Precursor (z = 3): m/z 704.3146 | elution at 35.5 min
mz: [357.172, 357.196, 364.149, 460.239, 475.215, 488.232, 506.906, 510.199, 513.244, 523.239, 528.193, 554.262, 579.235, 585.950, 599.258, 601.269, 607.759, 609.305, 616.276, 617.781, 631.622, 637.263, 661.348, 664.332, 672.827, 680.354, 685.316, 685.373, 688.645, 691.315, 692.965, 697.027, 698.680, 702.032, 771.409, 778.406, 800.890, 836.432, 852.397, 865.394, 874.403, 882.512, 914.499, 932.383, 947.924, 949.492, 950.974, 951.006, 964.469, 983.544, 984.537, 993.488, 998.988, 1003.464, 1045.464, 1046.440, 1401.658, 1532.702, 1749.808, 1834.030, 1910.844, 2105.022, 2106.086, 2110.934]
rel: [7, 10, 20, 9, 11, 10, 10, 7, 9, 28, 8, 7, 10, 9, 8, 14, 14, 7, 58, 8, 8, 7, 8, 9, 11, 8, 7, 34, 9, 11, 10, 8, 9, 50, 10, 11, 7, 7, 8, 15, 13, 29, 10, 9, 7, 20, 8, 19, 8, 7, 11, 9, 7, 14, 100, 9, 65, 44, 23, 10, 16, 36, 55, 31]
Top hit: AEYSQMGLWPGEAHYTDR [very strong, 99%]
Mods: none
Formula: C93H131N25O30S
Precursor error: +0.3 ppm
Protein match: Pyrimidine monooxygenase RutA (rutA, B8H1Q4)
Position in protein: 123-140
Order not fixed by the main ion series: A1-E2, S4-Q5, P10-A13, Y15-R18
Fragment assignments: 364.149 b_3, 488.232 int(MGLW), 510.199 int(YSQM), 523.239 y_9^2, 554.262 y_4, 579.235 b_5, 607.759 y_10-NH3^2, 616.276 y_10^2, 672.827 y_11^2, 691.315 y_5, 865.394 y_15-H2O^2, 874.403 y_15^2, 1045.464 y_9, 1401.658 y_12, 1532.702 y_13, 1910.844 y_16, 2110.934 prec

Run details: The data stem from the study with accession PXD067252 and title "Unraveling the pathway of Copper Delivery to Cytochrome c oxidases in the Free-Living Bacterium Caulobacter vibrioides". Derived from Caulobacter vibrioides NA1000. Sample details: strain: NA1000; material: whole cells. Proteolysis was carried out with trypsin. For these measurements the instrument was timsTOF Pro.